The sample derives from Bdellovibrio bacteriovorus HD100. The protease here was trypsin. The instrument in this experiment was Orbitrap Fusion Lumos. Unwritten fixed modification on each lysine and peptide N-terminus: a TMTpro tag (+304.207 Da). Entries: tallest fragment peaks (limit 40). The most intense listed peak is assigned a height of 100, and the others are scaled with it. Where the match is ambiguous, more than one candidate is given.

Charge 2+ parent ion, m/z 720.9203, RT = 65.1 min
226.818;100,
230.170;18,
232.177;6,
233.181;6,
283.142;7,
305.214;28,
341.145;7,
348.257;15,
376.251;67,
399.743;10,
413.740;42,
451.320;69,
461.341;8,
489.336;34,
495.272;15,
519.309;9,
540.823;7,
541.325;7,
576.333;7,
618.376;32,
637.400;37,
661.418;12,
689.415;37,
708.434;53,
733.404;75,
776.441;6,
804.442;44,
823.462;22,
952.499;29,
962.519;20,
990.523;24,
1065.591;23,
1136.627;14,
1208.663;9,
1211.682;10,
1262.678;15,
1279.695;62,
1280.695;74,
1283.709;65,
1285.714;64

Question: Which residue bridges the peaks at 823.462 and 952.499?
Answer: Taking the difference yields 129.037, in agreement with glutamate (E), residue mass 129.043.

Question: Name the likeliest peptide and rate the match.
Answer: AIEDAWK
Match probability: 99%

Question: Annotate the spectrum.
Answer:
m/z 733.404: b4
m/z 451.320: y1
m/z 376.251: b1
m/z 708.434: y3
m/z 804.442: b5
m/z 637.400: y2
m/z 489.336: b2
m/z 618.376: b3
m/z 952.499: y5
m/z 305.214: cleaved tag
m/z 990.523: b6
m/z 1065.591: y6
m/z 823.462: y4
m/z 348.257: a1
m/z 461.341: a2